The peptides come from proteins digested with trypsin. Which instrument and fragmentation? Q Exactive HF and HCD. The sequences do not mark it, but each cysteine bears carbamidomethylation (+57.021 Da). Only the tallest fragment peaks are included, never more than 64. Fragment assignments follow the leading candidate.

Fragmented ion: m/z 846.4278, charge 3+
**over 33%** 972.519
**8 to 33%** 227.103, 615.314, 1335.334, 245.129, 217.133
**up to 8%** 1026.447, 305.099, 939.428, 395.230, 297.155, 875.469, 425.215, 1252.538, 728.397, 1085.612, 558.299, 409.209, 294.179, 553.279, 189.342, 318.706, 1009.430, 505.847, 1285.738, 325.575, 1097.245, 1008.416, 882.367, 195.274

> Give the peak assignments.
mz,ion
294.179,y2
395.230,y3
558.299,y4
615.314,y5
728.397,y6
875.469,y7
972.519,y8
1085.612,y9
1285.738,y11
425.215,b6
553.279,b7
939.428,b10
1026.447,b11
1252.538,b13
1009.430,b11-NH3
217.133,int PF-CO
227.103,int PE
245.129,int PF
297.155,int PAQ

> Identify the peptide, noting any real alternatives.
GAAGPAQQEESPELSLPFIGYTFK
Conf.: very high

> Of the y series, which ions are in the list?
y2, y3, y4, y5, y6, y7, y8, y9 and y11.

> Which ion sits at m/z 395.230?
The peak at m/z 395.230 is assigned to y3, which represents the last 3 residues (TFK), charge 1+.